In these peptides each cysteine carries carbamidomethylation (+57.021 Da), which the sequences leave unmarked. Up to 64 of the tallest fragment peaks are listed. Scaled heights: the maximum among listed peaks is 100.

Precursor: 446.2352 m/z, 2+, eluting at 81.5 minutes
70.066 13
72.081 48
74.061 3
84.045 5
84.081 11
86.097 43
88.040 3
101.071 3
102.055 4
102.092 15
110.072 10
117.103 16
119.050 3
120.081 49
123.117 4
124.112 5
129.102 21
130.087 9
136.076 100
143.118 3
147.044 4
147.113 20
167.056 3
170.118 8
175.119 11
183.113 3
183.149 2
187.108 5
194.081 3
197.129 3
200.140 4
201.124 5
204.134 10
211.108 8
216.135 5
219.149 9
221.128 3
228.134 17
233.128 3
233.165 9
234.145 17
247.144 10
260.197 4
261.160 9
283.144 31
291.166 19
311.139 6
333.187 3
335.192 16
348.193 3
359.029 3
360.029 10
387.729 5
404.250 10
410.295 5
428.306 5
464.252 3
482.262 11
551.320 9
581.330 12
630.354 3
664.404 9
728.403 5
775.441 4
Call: YFVFTSK
Confidence: confident, 99%
Modifications: none; Mass error: +2.3 ppm; Explained intensity: 57%; Cleavages seen: 6 of 6; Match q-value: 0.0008; Protein's organism: Caenorhabditis elegans; Residues whose order the peaks leave open: none
What each peak is:
72.081: immonium V
74.061: immonium T
84.081: immonium K-NH3
120.081: immonium F
129.102: y1-H2O
130.087: y1-NH3
136.076: immonium Y
147.113: y1
216.135: y2-H2O
219.149: internal-FV-CO
234.145: y2
247.144: internal-FV
283.144: a2
291.166: y5++
311.139: b2
335.192: y3
348.193: internal-VFT
464.252: y4-H2O
482.262: y4
581.330: y5
728.403: y6

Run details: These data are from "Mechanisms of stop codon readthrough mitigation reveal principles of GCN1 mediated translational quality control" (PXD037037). The study covers Caenorhabditis elegans and Homo sapiens. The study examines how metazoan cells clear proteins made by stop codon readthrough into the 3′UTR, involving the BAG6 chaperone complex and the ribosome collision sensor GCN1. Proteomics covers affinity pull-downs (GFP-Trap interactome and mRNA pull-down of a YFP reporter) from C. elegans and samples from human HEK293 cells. The enzyme used for digestion was trypsin. Measured on Q Exactive HF (HCD).